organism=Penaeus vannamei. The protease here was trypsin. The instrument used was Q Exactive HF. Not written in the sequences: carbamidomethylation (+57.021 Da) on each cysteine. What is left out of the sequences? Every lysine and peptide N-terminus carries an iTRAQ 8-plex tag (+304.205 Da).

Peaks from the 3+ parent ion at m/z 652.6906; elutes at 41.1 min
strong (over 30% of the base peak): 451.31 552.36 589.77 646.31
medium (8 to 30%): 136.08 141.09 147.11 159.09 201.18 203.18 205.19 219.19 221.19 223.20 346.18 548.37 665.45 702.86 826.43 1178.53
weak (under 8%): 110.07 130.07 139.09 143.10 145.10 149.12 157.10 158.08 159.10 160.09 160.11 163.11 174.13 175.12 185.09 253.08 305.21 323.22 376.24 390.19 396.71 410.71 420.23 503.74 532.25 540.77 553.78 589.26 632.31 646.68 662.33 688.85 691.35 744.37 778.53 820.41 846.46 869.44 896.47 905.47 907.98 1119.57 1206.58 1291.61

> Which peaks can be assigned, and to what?
451.31 y1 +K; 552.36 y2 +T; 665.45 y3 +L; 778.53 y4 +L; 420.23 b1 +D; 691.35 b3 +RD; 346.18 b3 2+; 820.41 b4 +E; 410.71 b4 2+; 503.74 b5 2+ +W; 532.25 b6 2+ +G; 1178.53 b7 +D; 589.77 b7 2+; 1291.61 b8 +L; 646.31 b8 2+; 702.86 b9 2+ +L; 744.37 b10-H2O 2+; 646.68 prec-H2O 3+; 159.09 immonium W

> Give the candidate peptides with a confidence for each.
* DRDEWGDLLTK (near certain)

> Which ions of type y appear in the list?
y1, y2, y3 and y4.

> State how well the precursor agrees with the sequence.
Calculation gives m/z 652.6931, hence an error of -3.8 ppm.

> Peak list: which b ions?
b1, b3, b4, b5, b6, b7, b8 and b9.